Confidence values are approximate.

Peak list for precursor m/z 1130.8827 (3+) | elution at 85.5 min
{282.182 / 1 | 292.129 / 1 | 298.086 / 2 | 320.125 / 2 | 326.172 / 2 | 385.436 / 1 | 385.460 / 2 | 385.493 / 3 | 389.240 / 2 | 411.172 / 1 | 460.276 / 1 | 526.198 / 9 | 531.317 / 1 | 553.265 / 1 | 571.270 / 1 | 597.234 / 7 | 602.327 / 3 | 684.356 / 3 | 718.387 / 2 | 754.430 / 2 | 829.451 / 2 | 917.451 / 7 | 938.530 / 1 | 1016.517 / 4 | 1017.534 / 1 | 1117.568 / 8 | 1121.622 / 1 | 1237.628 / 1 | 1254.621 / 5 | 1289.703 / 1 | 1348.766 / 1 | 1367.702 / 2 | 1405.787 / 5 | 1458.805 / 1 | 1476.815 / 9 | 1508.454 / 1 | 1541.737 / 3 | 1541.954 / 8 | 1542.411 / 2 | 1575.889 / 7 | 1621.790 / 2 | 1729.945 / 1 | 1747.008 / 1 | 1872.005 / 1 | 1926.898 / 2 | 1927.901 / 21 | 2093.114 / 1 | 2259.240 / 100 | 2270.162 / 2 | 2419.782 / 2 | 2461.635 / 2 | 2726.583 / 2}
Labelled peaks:
m/z 602.33: y6+
m/z 917.45: y8+ +WE
m/z 1016.52: y9+ +V
m/z 1117.57: y10+ +T
m/z 1254.62: y11+ +H
m/z 1367.70: y12+ +I
m/z 684.36: y12++
m/z 1927.90: y17+
m/z 298.09: b3+ +C[+39.9949]GP
m/z 411.17: b4+ +L
m/z 526.20: b5+ +D
m/z 597.23: b6+ +A
m/z 282.18: int. PLA
m/z 326.17: int. PLD
Top candidate: C[+39.9949]GPLDAIC[+57.0215]KPLALAPC[+57.0215]TSDIHTVWEGAIGER
Confidence: low
Neutral mass: 3389.626 Da

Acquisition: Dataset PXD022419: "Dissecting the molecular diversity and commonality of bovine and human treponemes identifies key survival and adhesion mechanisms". Experimental condition: organism: Treponema phagedenis; material: cell pellet. Digestion of the proteins employed trypsin. Data were collected on Q Exactive.